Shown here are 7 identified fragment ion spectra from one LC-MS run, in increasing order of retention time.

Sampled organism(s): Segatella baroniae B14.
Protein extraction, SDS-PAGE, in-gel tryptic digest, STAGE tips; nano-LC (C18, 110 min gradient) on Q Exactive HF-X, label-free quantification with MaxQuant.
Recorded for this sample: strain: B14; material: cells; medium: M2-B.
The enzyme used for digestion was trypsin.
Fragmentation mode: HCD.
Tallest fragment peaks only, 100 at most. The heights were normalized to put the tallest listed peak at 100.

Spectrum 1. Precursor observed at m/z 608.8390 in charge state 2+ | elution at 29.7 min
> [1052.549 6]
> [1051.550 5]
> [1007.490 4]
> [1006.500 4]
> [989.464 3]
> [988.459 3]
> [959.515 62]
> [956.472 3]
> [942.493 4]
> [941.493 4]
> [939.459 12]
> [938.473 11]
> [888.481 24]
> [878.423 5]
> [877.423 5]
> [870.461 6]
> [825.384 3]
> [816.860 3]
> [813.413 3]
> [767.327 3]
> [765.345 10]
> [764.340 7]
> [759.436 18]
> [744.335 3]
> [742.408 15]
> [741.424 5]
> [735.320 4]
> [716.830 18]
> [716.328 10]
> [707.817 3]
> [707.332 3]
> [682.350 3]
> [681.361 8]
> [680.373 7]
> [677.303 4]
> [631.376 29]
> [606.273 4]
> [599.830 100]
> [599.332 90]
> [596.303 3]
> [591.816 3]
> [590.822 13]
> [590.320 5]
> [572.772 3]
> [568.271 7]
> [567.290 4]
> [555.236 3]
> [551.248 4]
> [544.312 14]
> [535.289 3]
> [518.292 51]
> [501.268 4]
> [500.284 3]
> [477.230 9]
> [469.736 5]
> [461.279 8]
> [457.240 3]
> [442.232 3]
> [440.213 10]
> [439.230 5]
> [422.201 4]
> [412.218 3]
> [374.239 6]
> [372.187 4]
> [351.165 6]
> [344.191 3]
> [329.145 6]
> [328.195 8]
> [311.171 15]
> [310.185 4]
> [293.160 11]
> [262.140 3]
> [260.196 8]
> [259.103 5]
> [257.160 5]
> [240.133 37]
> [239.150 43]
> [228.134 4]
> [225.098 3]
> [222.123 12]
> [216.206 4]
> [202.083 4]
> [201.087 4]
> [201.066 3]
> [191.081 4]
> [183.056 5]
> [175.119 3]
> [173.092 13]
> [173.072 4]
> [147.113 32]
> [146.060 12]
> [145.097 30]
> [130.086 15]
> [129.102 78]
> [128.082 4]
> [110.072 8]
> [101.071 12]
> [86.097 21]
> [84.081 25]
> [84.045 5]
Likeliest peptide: QKAEQIGSNIK isolated at M+1
Conf.: 0.99
Calculated monoisotopic mass: 1214.6619 Da
Intensity explained: 77%
Order not shown by the fragments: none
Ions assigned:
- imm(E-H2O), 84.05
- imm(K-NH3), 84.08
- imm(L/I), 86.10
- a1, 101.07
- y1-H2O, 129.10
- y1-NH3, 130.09
- y1, 147.11
- internal AE-CO, 173.09
- internal AE, 201.09
- internal SN, 202.08
- internal NI, 228.13
- b2-H2O, 239.15
- b2-NH3, 240.13
- b2, 257.16
- internal GSN, 259.10
- y2, 260.20
- b3-H2O, 310.19
- b3-NH3, 311.17
- b3, 328.20
- internal AEQ, 329.15
- internal IGSN, 372.19
- y3, 374.24
- b4-H2O, 439.23
- b4-NH3, 440.21
- internal AEQI, 442.23
- b4, 457.24
- y4, 461.28
- b9-H2O^2+, 469.74
- y5-H2O, 500.28
- y5-NH3, 501.27
- y5, 518.29
- b10^2+, 535.29
- y10^2+, 544.31
- b5-H2O, 567.29
- b5-NH3, 568.27
- precursor-H2O^2+, 599.33
- precursor-NH3^2+, 599.83
- y6, 631.38
- b6-H2O, 680.37
- b6-NH3, 681.36
- y7-H2O, 741.42
- y7-NH3, 742.41
- y7, 759.44
- y8-H2O, 870.46
- y8, 888.48
- b9-H2O, 938.47
- b9-NH3, 939.46
- y9-H2O, 941.49
- y9-NH3, 942.49
- b9, 956.47
- y9, 959.52
- b10-H2O, 1051.55
- b10-NH3, 1052.55

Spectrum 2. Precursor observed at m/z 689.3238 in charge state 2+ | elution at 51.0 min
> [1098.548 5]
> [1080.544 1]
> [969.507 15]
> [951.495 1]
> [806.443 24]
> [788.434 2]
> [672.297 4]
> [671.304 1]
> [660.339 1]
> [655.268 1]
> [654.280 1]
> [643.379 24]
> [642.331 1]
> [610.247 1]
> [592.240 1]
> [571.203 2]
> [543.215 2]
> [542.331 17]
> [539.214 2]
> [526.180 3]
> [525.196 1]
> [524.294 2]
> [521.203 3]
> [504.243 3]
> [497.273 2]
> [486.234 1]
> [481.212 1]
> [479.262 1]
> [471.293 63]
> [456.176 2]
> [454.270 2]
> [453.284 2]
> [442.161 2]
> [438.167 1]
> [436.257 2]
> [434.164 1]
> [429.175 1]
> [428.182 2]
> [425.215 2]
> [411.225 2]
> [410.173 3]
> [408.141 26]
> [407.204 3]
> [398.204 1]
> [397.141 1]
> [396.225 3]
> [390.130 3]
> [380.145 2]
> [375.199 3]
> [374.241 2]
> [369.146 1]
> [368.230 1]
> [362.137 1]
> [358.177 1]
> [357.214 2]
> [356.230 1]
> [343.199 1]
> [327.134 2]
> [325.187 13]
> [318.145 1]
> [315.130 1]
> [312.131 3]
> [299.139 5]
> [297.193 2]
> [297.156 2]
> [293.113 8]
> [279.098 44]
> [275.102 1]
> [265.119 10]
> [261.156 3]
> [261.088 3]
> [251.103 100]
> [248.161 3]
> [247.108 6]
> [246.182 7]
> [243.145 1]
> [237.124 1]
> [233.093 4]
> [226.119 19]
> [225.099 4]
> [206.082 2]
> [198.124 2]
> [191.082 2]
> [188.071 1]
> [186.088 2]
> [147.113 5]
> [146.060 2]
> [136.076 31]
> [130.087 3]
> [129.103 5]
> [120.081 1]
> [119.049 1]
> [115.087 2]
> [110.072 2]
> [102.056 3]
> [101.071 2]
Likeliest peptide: DYEYYTAPQVK isolated at M+1
Conf.: 0.99
Calculated monoisotopic mass: 1375.6296 Da
Intensity explained: 83%
Order not shown by the fragments: D1-Y2
Ions assigned:
- imm(Q), 101.07
- imm(E), 102.06
- y1-H2O, 129.10
- y1-NH3, 130.09
- imm(Y), 136.08
- y1, 147.11
- internal PQ-CO, 198.12
- internal PQ, 226.12
- internal YT-CO, 237.12
- y2, 246.18
- internal YT-H2O, 247.11
- a2, 251.10
- b2-H2O, 261.09
- internal YT, 265.12
- internal YE-H2O, 275.10
- b2, 279.10
- internal YE, 293.11
- internal APQ, 297.16
- internal YY-CO, 299.14
- internal PQV, 325.19
- internal YY, 327.13
- y3-H2O, 356.23
- y3-NH3, 357.21
- y3, 374.24
- a3, 380.15
- b3-H2O, 390.13
- internal APQV, 396.23
- internal TAPQ, 398.20
- b3, 408.14
- internal YYT-H2O, 410.17
- internal YYT, 428.18
- internal YEY-H2O, 438.17
- y4-H2O, 453.28
- y4-NH3, 454.27
- internal YEY, 456.18
- y4, 471.29
- y5, 542.33
- b4, 571.20
- y6, 643.38
- y7-H2O, 788.43
- y7, 806.44
- y8-H2O, 951.50
- y8, 969.51
- y9-H2O, 1080.54
- y9, 1098.55

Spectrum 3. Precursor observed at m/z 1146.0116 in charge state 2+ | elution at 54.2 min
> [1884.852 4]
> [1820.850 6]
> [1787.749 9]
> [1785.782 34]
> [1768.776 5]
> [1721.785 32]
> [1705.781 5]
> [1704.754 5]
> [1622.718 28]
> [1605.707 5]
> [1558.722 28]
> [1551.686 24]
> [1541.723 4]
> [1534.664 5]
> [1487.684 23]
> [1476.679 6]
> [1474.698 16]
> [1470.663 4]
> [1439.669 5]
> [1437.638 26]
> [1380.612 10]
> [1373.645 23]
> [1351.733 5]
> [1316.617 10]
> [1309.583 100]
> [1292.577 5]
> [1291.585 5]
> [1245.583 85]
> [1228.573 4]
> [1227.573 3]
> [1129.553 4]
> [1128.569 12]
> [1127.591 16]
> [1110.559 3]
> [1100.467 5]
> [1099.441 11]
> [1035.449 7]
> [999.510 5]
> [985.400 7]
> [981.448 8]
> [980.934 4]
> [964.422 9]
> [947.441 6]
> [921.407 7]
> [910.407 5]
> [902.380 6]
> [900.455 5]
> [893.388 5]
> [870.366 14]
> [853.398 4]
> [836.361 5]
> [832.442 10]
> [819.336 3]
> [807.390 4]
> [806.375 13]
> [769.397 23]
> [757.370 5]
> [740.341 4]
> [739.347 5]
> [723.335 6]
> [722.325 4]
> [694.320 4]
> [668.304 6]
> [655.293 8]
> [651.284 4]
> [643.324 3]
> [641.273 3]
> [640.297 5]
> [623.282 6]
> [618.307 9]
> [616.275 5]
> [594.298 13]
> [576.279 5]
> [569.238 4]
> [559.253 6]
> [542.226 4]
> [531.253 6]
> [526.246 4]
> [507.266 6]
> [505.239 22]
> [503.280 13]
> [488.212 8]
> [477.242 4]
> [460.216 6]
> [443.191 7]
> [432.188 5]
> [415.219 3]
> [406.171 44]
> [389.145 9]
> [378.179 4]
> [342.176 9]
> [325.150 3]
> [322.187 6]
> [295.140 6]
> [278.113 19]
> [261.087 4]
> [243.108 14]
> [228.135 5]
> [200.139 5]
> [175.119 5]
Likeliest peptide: YNQVYANGAPLNDM[Oxidation]ESGQFR isolated at M+1
Conf.: 0.99
Calculated monoisotopic mass: 2289.0120 Da
Intensity explained: 72%
Order not shown by the fragments: Y1-N2, P10-L11, G17-Q18
Ions assigned:
- y1, 175.12
- internal QV-CO, 200.14
- internal QV, 228.14
- internal NQ, 243.11
- b2-NH3, 261.09
- b2, 278.11
- y2, 322.19
- internal NQV, 342.18
- a3, 378.18
- b3-NH3, 389.15
- b3, 406.17
- a4, 477.24
- b4-NH3, 488.21
- b4, 505.24
- y4, 507.27
- y5-H2O, 576.28
- y5, 594.30
- b5-NH3, 651.28
- y11^2+, 655.29
- b5, 668.30
- y6, 723.34
- b6, 739.35
- y7-CH4SO, 806.38
- b7-NH3, 836.36
- y7, 870.37
- y16^2+, 893.39
- b8, 910.41
- y8-CH4SO, 921.41
- b9-NH3, 964.42
- b9, 981.45
- y8, 985.40
- y9-CH4SO, 1035.45
- y9, 1099.44
- y11-CH4SO, 1245.58
- y11-H2O, 1291.59
- y11-H2O iso1, 1292.58
- y11, 1309.58
- y12-CH4SO, 1316.62
- y13-CH4SO, 1373.65
- y12, 1380.61
- y13, 1437.64
- y14-CH4SO, 1487.68
- y14-NH3, 1534.66
- y14, 1551.69
- y15-CH4SO, 1558.72
- y15-NH3, 1605.71
- y15, 1622.72
- y16-CH4SO, 1721.79
- y16-NH3, 1768.78
- y16, 1785.78
- y17-CH4SO, 1820.85
- y17, 1884.85

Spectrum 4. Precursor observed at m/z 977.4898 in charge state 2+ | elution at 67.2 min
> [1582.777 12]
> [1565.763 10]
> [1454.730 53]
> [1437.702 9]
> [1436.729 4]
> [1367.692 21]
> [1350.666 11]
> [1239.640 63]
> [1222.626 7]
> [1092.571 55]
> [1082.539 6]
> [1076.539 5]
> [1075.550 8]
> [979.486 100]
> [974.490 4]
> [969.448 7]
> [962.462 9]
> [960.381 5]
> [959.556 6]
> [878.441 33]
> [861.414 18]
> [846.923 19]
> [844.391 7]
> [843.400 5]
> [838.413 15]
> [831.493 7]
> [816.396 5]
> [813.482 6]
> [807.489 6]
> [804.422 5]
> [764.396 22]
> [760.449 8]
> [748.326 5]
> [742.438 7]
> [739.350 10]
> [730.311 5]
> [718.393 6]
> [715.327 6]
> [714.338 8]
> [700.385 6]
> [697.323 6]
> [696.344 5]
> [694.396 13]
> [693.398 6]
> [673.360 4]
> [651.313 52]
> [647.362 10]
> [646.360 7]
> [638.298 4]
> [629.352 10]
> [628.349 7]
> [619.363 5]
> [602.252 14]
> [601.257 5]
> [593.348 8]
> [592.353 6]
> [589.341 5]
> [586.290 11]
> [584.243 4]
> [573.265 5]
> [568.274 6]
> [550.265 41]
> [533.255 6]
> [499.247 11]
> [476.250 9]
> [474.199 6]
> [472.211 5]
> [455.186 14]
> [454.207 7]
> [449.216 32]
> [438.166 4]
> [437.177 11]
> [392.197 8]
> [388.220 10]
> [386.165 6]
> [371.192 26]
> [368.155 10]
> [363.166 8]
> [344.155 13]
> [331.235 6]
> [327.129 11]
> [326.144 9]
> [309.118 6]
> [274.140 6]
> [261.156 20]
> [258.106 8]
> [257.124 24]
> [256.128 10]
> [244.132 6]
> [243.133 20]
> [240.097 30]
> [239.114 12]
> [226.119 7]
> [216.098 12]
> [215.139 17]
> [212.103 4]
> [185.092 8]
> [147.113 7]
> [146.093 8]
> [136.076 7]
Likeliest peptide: IEQQSQFITNLTTGMNK isolated at M+1
Conf.: 0.99
Calculated monoisotopic mass: 1951.9673 Da
Intensity explained: 70%
Order not shown by the fragments: I1-E2
Ions assigned:
- y1, 147.11
- a2, 215.14
- internal QS, 216.10
- internal EQ-H2O, 240.10
- b2, 243.13
- y2-NH3, 244.13
- internal QQ, 257.12
- internal EQ, 258.11
- y2, 261.16
- internal QQS-H2O, 326.14
- internal QQS, 344.16
- internal SQF, 363.17
- internal EQQ-H2O, 368.16
- b3, 371.19
- internal EQQ, 386.17
- y3, 392.20
- y4, 449.22
- internal QQSQ, 472.21
- internal SQFI, 476.25
- b4, 499.25
- y5, 550.27
- b5-H2O, 568.27
- b5, 586.29
- y6, 651.31
- b6-NH3, 697.32
- b6, 714.34
- y7, 764.40
- b7-H2O, 843.40
- b7-NH3, 844.39
- y15-H2O^2+, 846.92
- b7, 861.41
- y8, 878.44
- y9-NH3, 962.46
- b8, 974.49
- y9, 979.49
- b9, 1075.55
- y10, 1092.57
- y11-NH3, 1222.63
- y11, 1239.64
- y12-NH3, 1350.67
- y12, 1367.69
- y13-H2O, 1436.73
- y13-NH3, 1437.70
- y13, 1454.73
- y14-NH3, 1565.76
- y14, 1582.78

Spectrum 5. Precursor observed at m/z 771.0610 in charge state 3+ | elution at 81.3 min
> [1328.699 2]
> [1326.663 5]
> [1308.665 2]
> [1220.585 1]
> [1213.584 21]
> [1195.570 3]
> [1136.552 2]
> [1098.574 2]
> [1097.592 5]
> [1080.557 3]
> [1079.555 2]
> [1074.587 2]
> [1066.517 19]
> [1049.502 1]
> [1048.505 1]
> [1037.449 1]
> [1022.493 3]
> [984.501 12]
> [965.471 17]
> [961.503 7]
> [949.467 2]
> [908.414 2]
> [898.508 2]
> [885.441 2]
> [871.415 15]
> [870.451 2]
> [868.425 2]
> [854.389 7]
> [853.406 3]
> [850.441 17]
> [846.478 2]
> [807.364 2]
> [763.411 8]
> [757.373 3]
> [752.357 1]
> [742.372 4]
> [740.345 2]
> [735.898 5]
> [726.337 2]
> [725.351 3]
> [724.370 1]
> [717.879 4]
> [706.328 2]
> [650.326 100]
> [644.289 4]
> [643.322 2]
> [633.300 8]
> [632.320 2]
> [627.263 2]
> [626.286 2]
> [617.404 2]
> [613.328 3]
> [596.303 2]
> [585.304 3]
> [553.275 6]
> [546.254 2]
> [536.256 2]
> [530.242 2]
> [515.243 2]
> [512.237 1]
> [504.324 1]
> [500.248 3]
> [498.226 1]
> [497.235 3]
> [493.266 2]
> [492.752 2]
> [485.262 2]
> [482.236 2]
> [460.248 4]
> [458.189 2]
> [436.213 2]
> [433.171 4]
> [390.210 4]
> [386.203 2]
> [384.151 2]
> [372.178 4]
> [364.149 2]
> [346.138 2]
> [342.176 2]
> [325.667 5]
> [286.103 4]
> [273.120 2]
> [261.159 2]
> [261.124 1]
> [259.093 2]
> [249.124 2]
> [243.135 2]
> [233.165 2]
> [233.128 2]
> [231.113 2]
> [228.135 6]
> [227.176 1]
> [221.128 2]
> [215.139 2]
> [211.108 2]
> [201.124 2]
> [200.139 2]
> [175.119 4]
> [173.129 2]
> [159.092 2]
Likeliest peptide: VQNSALEEIIFTDSIPYTNR isolated at M+1
Conf.: 0.99
Calculated monoisotopic mass: 2309.1539 Da
Intensity explained: 75%
Order not shown by the fragments: V1-Q2, S4-A5, T18-N19
Ions assigned:
- internal SI-CO, 173.13
- y1, 175.12
- a2, 200.14
- internal SI, 201.12
- b2-NH3, 211.11
- internal LE-CO, 215.14
- internal FT-CO, 221.13
- internal II, 227.18
- b2, 228.14
- internal FT-H2O, 231.11
- internal PY-CO, 233.13
- internal IF-CO, 233.17
- internal LE, 243.14
- internal FT, 249.12
- internal EE, 259.09
- internal PY, 261.12
- internal IF, 261.16
- internal NSA, 273.12
- y5^2+, 325.67
- b3, 342.18
- internal FTD-H2O, 346.14
- internal FTD, 364.15
- internal LEE, 372.18
- internal NSAL, 386.20
- y3, 390.21
- b5-H2O, 482.24
- internal LEEI, 485.26
- b5, 500.25
- y4, 553.28
- b6-NH3, 596.30
- b6, 613.33
- y5-H2O, 632.32
- y5-NH3, 633.30
- y5, 650.33
- b7-H2O, 724.37
- b7-NH3, 725.35
- b7, 742.37
- y6, 763.41
- y7, 850.44
- b8-H2O, 853.41
- b8-NH3, 854.39
- b8, 871.42
- y8, 965.47
- b9, 984.50
- y9-H2O, 1048.51
- y9-NH3, 1049.50
- y9, 1066.52
- b10-NH3, 1080.56
- b10, 1097.59
- y10-H2O, 1195.57
- y10, 1213.58
- y11-H2O, 1308.67
- y11, 1326.66

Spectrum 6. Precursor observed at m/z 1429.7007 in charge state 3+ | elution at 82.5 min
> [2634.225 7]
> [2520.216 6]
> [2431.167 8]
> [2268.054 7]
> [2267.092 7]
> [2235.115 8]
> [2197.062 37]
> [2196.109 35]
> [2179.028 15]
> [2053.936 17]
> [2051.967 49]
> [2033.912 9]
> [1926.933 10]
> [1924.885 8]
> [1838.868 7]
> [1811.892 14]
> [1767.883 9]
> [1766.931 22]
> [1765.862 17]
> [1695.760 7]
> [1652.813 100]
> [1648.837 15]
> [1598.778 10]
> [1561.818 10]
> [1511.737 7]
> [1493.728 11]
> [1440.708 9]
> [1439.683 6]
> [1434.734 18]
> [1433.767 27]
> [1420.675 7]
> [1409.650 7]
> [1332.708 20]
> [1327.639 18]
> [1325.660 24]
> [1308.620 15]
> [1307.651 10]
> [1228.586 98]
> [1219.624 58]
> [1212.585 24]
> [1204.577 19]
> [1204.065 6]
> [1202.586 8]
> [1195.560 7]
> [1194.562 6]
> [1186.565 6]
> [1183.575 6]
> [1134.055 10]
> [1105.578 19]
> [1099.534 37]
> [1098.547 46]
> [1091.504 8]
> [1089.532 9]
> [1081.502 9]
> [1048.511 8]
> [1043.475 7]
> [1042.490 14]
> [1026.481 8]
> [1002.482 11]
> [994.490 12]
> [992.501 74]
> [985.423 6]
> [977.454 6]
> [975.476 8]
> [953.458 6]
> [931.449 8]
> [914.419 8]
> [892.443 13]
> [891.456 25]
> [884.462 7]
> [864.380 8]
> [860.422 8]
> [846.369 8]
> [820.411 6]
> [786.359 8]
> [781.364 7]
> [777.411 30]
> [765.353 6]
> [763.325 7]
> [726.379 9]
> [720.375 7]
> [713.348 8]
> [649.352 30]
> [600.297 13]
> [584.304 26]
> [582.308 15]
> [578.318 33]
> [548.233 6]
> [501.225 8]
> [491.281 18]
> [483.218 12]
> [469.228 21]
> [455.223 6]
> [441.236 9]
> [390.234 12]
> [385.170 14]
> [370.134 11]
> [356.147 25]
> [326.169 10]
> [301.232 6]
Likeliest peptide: DGQSIVGEGAQGLLWSGSIYAPATDYSQTLNITNGAASTGVSK isolated at M+2
Conf.: 0.90
Calculated monoisotopic mass: 4284.0822 Da
Intensity explained: 48%
Order not shown by the fragments: D1-I5, G7-E8, G9-A10, G12-L13, G17-Y20, P22-T24, G40-K43
Ions assigned:
- b4-H2O, 370.13
- internal PATD, 385.17
- y4, 390.23
- b5-H2O, 483.22
- y5, 491.28
- b5, 501.23
- internal PATDY, 548.23
- y6, 578.32
- b6, 600.30
- y7, 649.35
- y8, 720.38
- y9, 777.41
- b8, 786.36
- y10, 891.46
- b10, 914.42
- y11-NH3, 975.48
- y11, 992.50
- b11, 1042.49
- b12-H2O, 1081.50
- y22-H2O^2+, 1089.53
- y22^2+, 1098.55
- y12, 1105.58
- y23^2+, 1134.06
- b13-H2O, 1194.56
- b13-NH3, 1195.56
- y13-NH3, 1202.59
- b13, 1212.59
- y13, 1219.62
- b14-H2O, 1307.65
- b14-NH3, 1308.62
- b14, 1325.66
- y14, 1332.71
- y15, 1433.77
- b15-H2O, 1493.73
- b15, 1511.74
- y16, 1561.82
- b16, 1598.78
- y17, 1648.84
- y18, 1811.89
- b19-NH3, 1838.87
- y19, 1926.93
- y22-NH3, 2179.03
- y22, 2196.11
- y23, 2267.09

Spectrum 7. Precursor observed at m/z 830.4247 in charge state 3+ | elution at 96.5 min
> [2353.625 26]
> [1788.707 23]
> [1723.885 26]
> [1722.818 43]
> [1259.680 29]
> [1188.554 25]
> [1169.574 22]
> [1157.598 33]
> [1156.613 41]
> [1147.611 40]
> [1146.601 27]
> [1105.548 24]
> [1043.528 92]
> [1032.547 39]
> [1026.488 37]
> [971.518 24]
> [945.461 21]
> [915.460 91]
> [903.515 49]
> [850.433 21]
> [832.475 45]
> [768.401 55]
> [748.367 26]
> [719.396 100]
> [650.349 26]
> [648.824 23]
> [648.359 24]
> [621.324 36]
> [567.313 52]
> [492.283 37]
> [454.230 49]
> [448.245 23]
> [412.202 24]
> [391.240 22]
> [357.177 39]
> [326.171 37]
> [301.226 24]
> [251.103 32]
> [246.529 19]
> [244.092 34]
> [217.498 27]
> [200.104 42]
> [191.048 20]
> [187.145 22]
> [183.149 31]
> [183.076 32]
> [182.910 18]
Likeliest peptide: AQPIDQITYNSTLQFFETLMK isolated at M+1
Conf.: 0.85
Calculated monoisotopic mass: 2487.2356 Da
Intensity explained: 44%
Order not shown by the fragments: A1-Q2, P3-I7, T8-T12, L19-K21
Ions assigned:
- b2-NH3, 183.08
- b2, 200.10
- internal PID, 326.17
- internal IDQ, 357.18
- y3, 391.24
- internal QPID, 454.23
- y4, 492.28
- internal PIDQI, 567.31
- y5, 621.32
- y6, 768.40
- b8-NH3, 850.43
- y7, 915.46
- y8-NH3, 1026.49
- y8, 1043.53
- y9, 1156.61
- y14, 1722.82